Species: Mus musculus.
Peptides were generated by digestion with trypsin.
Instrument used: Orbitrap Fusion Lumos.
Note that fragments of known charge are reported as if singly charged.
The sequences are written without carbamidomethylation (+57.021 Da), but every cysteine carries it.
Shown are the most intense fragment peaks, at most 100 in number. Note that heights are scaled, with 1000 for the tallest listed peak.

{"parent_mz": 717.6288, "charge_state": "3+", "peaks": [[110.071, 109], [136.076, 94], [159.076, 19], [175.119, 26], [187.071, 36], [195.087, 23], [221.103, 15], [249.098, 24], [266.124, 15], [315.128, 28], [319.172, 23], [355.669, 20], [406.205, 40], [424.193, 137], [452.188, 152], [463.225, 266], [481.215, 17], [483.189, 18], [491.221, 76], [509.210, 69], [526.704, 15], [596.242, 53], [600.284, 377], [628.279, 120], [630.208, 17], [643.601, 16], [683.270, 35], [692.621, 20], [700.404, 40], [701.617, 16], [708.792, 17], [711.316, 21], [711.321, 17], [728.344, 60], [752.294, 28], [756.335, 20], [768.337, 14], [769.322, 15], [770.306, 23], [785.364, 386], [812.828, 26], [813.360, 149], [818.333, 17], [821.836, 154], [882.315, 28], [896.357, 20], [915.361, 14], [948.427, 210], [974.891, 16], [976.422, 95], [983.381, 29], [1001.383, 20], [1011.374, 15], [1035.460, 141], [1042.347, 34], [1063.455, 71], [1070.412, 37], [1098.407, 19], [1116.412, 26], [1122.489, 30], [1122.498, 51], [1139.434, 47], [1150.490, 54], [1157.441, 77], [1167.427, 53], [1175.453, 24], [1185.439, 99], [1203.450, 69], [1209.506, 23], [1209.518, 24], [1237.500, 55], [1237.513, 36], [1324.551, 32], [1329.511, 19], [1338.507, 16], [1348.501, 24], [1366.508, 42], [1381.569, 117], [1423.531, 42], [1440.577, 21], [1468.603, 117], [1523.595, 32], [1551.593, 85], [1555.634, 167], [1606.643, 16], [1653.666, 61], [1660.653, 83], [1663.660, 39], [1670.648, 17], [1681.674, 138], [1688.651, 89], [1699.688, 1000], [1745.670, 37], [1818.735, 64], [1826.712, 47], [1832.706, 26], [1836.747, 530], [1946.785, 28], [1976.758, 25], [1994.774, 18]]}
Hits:
* GEQHGSSSGSSS[+27.9949]SYGQHGSGSR: 60%
* GEQHGSSSGSS[+27.9949]SSYGQHGSGSR: 10%
* GEQHGSSSGSSSS[+27.9949]YGQHGSGSR: 10%
From protein: Hornerin (HRNR, Q86YZ3); Organism: Homo sapiens
Assigned peaks (top candidate): 175.119 [y1]; 319.172 [y3]; 406.205 [y4]; 463.225 [y5]; 600.284 [y6]; 728.344 [y7]; 785.364 [y8]; 948.427 [y9]; 1035.460 [y10]; 1150.490 [y11]; 1237.513 [y12]; 1324.551 [y13]; 1381.569 [y14]; 1468.603 [y15]; 1555.634 [y16]; 821.836 [y17^2+]; 1699.688 [y18]; 1836.747 [y19]; 187.071 [b2]; 315.128 [b3]; 452.188 [b4]; 509.210 [b5]; 596.242 [b6]; 683.270 [b7]; 770.306 [b8]; 1001.383 [b11]; 1116.412 [b12]; 1203.450 [b13]; 1366.508 [b14]; 1423.531 [b15]; 1551.593 [b16]; 1688.651 [b17]; 1745.670 [b18]; 1832.706 [b19]; 1976.758 [b21]; 711.316 [y7-NH3]; 355.669 [y7-H2O^2+]; 768.337 [y8-NH3]; 769.322 [y16-H2O^2+]; 812.828 [y17-H2O^2+]; 1681.674 [y18-H2O]; 1818.735 [y19-H2O]; 1946.785 [y20-H2O]; 752.294 [b8-H2O]; 896.357 [b10-H2O]; 983.381 [b11-H2O]; 1098.407 [b12-H2O]; 1185.439 [b13-H2O]; 1348.501 [b14-H2O]; 1670.648 [b17-H2O]; 159.076 [a2]; 424.193 [a4]; 481.215 [a5]; 1175.453 [a13]; 1523.595 [a16]; 1660.653 [a17]; 195.087 [internal HG]; 266.124 [internal QH]; 110.071 [imm(H)]; 136.076 [imm(Y)]